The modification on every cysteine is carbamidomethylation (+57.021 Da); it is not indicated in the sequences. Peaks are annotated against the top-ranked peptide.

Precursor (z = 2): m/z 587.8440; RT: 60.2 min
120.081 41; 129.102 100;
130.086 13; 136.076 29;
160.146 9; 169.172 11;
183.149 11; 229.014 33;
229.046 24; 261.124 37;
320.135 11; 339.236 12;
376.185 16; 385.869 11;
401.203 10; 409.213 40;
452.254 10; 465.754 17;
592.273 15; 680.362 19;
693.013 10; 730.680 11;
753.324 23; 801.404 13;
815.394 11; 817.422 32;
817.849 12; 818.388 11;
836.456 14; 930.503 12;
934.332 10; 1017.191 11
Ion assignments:
b(3) 339.24
b(7)^2 409.21
b(8)^2 465.75
internal PDEHL 592.27
b(6) 680.36
b(7) 817.42
y(7) 836.46
b(8) 930.50
Interpretation: KPIPDEHLIL (highly likely, 90%)
Cleavages seen: 4 of 9
Observed mass: 1173.673 Da
Order not fixed by the main ion series: K1-I3, P4-E6

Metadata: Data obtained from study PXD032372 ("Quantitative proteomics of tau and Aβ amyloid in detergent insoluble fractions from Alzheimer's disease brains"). Species sampled: Homo sapiens. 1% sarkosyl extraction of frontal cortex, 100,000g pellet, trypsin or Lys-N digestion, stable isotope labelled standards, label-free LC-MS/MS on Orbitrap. Conditions of this sample: material: frontal cortex; clinical group: Alzheimer's disease. Digestion protease: Lys-N. Acquisition details: instrument Orbitrap Eclipse, fragmentation HCD.